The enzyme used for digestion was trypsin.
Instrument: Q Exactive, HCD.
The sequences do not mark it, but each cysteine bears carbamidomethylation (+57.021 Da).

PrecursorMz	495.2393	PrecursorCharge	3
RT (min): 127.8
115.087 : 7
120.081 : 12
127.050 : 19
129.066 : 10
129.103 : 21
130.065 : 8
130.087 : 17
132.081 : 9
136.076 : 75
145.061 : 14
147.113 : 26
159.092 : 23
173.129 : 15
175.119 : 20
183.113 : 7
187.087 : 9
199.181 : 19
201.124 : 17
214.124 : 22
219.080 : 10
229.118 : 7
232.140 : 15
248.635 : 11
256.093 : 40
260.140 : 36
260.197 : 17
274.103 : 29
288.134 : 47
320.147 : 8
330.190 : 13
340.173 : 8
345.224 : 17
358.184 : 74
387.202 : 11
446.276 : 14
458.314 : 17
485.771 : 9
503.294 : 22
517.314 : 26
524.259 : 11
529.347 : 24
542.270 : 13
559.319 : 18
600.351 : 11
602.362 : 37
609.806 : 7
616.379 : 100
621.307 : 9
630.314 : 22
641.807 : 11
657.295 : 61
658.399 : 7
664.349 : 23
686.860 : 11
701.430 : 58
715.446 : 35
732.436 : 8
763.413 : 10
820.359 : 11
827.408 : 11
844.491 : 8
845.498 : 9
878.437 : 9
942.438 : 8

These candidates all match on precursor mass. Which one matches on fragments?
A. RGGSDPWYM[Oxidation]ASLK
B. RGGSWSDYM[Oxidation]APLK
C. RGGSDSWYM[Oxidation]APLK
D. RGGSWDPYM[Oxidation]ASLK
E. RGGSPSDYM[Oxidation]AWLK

E

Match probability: 99%
Matched peaks: 136.076: imm Y, 358.184: b4, 657.295: b7, 517.314: y4, 147.113: y1, 159.092: imm W, 664.349: y5, 129.103: y1-H2O, 260.197: y2, 130.087: y1-NH3, 446.276: y3, 330.190: a4, 542.270: b6, 524.259: b6-H2O, 820.359: b8, 827.408: y6, 600.351: y5-CH4SO, 763.413: y6-CH4SO, 878.437: y7-CH4SO, 320.147: b7-H2O 2+, 942.438: y7, 340.173: b4-H2O